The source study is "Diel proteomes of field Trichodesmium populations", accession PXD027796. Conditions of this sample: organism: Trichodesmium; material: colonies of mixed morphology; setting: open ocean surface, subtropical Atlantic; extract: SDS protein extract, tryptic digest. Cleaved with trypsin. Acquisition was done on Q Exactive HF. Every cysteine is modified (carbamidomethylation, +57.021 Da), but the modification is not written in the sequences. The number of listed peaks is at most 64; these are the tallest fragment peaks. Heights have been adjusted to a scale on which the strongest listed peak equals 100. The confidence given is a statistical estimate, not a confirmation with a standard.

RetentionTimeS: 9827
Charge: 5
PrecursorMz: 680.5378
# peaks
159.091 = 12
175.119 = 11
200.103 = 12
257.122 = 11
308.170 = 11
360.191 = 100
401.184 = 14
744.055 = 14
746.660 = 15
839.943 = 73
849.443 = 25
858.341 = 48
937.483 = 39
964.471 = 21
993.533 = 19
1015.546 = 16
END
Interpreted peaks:
- 159.091: immonium W
- 175.119: y1
- 200.103: int AQ
- 257.122: int AQG
- 308.170: int LGH
- 401.184: b4
- 839.943: y14 2+
- 849.443: y7
- 858.341: b9
- 964.471: y8
- 993.533: y17 2+
Assignment: VGPM(+15.99)NNGDGLAQGWLGHPVFKDKDGEELFVR
P(correct): 60%
Observed mass: 3397.653 Da